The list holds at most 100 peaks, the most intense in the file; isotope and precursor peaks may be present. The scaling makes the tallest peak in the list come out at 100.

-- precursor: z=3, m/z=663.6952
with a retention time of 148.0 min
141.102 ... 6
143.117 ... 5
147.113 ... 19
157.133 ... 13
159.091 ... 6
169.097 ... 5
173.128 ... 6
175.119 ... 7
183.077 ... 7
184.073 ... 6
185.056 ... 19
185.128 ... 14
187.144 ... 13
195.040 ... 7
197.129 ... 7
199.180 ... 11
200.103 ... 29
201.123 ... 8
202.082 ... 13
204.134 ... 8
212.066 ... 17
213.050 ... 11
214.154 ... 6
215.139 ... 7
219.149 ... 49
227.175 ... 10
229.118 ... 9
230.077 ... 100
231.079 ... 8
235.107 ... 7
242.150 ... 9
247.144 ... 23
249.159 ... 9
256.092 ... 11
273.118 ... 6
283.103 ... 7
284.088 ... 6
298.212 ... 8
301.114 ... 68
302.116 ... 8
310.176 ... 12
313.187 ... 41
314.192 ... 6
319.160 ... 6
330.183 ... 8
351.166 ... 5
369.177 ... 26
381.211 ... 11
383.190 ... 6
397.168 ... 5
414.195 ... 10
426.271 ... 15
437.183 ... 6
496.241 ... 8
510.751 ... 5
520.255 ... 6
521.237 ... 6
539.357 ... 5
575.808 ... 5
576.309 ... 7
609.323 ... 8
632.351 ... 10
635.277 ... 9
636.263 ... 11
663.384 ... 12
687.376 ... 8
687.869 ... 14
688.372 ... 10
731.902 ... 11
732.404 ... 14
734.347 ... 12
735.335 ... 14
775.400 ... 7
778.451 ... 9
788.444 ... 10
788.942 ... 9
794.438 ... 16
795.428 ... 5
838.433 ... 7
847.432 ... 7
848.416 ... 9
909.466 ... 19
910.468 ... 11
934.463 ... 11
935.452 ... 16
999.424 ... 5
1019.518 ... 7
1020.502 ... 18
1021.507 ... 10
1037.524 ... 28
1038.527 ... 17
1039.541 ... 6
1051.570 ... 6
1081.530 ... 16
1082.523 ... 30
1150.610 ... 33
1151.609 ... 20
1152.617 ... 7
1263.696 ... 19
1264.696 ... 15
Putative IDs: {"DNALLAQLIQDK[Carbamidomethyl]LDAYK": "90%"}
Formula: C88H145N23O29
Theoretical neutral mass: 1988.0579 Da
Bond coverage: 14 of 16
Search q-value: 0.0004
Protein's organism: Mus musculus
Neutral mass: 1988.064 Da
Labelled peaks:
ion	m/z
y1	147.11
AL-CO internal	157.13
AL internal	185.13
LL-CO internal	199.18
AQ internal	200.10
LD-CO internal	201.12
a2	202.08
b2-H2O	212.07
b2-NH3	213.05
QL-CO internal	214.15
LL internal	227.18
LD internal	229.12
b2	230.08
b2 iso1	231.08
AY internal	235.11
QL internal	242.15
a3	273.12
b3-H2O	283.10
b3-NH3	284.09
ALL internal	298.21
b3	301.11
b3 iso1	302.12
y2	310.18
LAQ internal	313.19
LAQ internal iso1	314.19
y3	381.21
b4-NH3	397.17
b4	414.20
LLAQ internal	426.27
y4	496.24
y8-NH3++	510.75
y9++	575.81
y9++ iso1	576.31
y5	609.32
y10++	632.35
y11-H2O++	687.38
y11-NH3++	687.87
y11-NH3++ iso1	688.37
y12++	731.90
y12++ iso1	732.40
y13++	788.44
y13++ iso1	788.94
y6	794.44
y7	909.47
y7 iso1	910.47
y8-H2O	1019.52
y8-NH3	1020.50
y8-NH3 iso1	1021.51
y8	1037.52
y8 iso1	1038.53
y9	1150.61
y9 iso1	1151.61
y9 iso2	1152.62
y10	1263.70
y10 iso1	1264.70

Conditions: The sample derives from Mus musculus. Conditions of this sample: genotype: wild type. The enzyme used for digestion was trypsin. Recorded with HCD fragmentation (instrument: Q Exactive Plus).